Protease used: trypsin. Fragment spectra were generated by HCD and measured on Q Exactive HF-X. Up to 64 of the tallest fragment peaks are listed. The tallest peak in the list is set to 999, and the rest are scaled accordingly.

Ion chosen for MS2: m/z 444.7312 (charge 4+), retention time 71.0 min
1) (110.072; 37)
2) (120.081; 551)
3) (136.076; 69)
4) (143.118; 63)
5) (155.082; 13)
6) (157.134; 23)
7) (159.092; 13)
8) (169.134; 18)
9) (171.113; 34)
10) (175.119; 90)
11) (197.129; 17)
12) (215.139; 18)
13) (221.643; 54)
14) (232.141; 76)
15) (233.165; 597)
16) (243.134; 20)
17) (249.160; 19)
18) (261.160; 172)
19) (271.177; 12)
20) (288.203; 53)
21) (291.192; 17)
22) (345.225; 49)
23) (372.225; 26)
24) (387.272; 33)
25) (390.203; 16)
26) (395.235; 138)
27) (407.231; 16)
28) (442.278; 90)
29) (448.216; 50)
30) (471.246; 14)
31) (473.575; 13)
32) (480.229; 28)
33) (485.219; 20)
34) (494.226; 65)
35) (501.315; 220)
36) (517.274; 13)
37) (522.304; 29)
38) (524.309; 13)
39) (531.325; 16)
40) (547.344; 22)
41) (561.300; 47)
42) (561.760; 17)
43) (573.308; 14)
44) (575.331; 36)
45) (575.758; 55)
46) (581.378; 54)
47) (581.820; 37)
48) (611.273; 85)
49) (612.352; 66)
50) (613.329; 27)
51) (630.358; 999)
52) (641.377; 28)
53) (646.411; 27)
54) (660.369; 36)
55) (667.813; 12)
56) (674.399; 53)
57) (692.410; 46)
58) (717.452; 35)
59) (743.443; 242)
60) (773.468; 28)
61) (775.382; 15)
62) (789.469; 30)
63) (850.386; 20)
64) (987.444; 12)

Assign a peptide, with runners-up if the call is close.
RQWYESHYALPLGR, 99%

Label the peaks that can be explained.
175.119 = y1+ | 232.141 = y2+ | 345.225 = y3+ | 442.278 = y4+ | 221.643 = y4++ | 789.469 = y7+ | 395.235 = y7++ | 471.246 = b3+ | 850.386 = b6+ | 987.444 = b7+ | 494.226 = b7++ | 575.758 = b8++ | 611.273 = b9++ | 667.813 = b10++ | 485.219 = b7-H2O++ | 110.072 = immonium H | 136.076 = immonium Y | 159.092 = immonium W

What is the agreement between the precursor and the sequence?
The calculated value is m/z 444.7299, and the resulting error is +3.0 ppm.